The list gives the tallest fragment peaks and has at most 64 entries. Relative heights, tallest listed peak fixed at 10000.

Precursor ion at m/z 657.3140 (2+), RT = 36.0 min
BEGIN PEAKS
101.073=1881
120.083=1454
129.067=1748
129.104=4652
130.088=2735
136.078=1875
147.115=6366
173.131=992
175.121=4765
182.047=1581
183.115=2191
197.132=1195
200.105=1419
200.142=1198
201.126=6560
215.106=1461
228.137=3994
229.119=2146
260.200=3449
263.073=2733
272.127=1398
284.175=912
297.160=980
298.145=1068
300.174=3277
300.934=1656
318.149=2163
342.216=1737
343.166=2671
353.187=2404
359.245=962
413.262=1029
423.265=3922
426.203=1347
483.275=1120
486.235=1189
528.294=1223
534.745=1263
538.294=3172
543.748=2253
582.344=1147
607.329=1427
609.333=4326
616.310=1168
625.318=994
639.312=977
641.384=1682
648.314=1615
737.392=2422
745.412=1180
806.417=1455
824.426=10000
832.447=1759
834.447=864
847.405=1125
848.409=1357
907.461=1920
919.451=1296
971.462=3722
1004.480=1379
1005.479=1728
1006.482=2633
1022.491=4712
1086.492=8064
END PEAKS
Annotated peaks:
* 147.12 = y1+ +K
* 260.20 = y2+ +L
* 423.27 = y3+ +Y
* 538.29 = y4+ +D
* 609.33 = y5+ +A
* 737.39 = y6+ +Q
* 824.43 = y7+ +S
* 971.46 = y8+ +M[Oxidation]
* 486.24 = y8++
* 1086.49 = y9+ +D
* 543.75 = y9++
* 129.07 = b2+ +AG
* 228.14 = b3+ +V
* 343.17 = b4+ +D
* 129.10 = y1-H2O+
* 130.09 = y1-NH3+
* 806.42 = y7-H2O+
* 907.46 = y8-CH4SO+
* 1022.49 = y9-CH4SO+
* 534.75 = y9-H2O++
* 426.20 = b5-CH4SO+
* 101.07 = a2+
* 200.14 = a3+
* 625.32 = parent-CH4SO++
* 648.31 = parent-H2O++
* 200.11 = internal QA
* 215.11 = internal VD
* 263.07 = internal DM[Oxidation]
* 272.13 = internal GVD
* 136.08 = imm Y
Sequences that fit:
* AGVDM[Oxidation]SQADYLK	high, 99%
Modified residues: oxidation on M5
Theoretical neutral mass: 1312.5969 Da
Precursor error: +12.6 ppm
Intensity explained: 60%
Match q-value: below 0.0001

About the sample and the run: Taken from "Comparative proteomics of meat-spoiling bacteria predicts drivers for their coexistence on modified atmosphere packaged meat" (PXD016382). Experimental condition: material: bacterial cells; medium: meat simulation medium; time: exponential growth phase. Enzyme: trypsin. MS instrument: Q Exactive HF-X | fragmentation: HCD.